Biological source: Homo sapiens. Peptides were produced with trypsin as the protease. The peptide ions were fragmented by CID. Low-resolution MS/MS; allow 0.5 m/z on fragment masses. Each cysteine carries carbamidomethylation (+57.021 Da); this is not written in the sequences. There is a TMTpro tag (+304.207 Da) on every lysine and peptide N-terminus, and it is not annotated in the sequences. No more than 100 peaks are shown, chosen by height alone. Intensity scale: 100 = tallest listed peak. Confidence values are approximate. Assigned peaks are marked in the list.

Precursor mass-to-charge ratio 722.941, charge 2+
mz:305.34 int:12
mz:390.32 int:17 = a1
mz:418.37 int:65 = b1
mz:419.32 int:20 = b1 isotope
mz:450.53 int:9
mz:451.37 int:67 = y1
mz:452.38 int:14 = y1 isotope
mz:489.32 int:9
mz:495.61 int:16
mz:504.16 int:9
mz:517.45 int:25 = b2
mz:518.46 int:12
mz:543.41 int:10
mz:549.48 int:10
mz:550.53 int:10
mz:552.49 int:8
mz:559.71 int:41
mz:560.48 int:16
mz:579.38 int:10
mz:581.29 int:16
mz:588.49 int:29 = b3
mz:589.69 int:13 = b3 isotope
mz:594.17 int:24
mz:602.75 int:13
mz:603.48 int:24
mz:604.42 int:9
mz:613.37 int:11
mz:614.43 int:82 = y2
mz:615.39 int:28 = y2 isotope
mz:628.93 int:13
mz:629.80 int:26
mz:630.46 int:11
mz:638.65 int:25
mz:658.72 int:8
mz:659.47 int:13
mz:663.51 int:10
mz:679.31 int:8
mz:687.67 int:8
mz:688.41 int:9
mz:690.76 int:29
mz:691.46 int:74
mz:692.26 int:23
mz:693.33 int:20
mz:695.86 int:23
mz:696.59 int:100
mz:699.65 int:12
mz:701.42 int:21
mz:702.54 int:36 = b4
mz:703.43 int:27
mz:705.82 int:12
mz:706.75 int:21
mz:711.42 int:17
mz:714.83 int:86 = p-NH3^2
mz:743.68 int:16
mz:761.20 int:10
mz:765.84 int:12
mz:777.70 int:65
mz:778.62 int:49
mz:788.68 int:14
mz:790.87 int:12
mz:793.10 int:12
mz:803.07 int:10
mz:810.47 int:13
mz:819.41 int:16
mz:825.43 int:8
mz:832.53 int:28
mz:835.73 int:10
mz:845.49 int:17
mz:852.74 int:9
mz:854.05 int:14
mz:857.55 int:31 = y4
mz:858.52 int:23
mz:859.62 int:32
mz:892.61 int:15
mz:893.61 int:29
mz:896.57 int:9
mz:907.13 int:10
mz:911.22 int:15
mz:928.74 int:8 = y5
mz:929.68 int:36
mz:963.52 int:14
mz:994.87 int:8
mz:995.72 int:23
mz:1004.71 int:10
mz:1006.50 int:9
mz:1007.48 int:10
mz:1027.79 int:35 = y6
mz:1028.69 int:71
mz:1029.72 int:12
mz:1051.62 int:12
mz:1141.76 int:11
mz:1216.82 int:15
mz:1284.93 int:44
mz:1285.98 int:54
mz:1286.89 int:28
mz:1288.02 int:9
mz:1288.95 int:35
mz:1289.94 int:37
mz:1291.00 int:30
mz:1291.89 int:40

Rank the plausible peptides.
- IVANEYK, 99%

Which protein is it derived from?
Bromodomain-containing protein 9 (BRD9, Q9H8M2), residues 190 to 196.